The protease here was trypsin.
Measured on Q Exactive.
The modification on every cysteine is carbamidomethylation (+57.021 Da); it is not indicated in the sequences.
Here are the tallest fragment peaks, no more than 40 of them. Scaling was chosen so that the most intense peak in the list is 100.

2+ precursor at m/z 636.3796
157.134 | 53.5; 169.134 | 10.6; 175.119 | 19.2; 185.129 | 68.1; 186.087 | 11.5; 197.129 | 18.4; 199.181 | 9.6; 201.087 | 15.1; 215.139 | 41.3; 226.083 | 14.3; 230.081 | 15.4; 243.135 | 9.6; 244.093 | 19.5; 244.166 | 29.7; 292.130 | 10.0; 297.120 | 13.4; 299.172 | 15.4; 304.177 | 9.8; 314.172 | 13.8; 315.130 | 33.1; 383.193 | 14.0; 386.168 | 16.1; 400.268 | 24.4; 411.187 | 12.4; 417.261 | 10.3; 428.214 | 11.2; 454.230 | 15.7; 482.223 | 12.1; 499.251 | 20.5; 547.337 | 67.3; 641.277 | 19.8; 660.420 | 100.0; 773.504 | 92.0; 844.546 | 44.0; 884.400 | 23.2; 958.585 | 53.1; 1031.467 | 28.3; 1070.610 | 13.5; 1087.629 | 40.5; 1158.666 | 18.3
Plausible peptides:
- LAENALLFRPK - high, 99%
Mods: none
Mass error: +3.8 ppm
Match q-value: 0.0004
Residues whose order the peaks leave open: P10-K11
Identified fragments: a2 157.134, b2 185.129, NA internal 186.087, AE internal 201.087, EN-H2O internal 226.083, EN internal 244.093, y2 244.166, AEN-H2O internal 297.120, NAL internal 299.172, FR internal 304.177, b3 314.172, AEN internal 315.130, AENA internal 386.168, y3 400.268, b4-NH3 411.187, LFR internal 417.261, b4 428.214, b5-NH3 482.223, b5 499.251, y4 547.337, y5 660.420, y6 773.504, y7 844.546, y8 958.585, y9-NH3 1070.610, y9 1087.629, y10 1158.666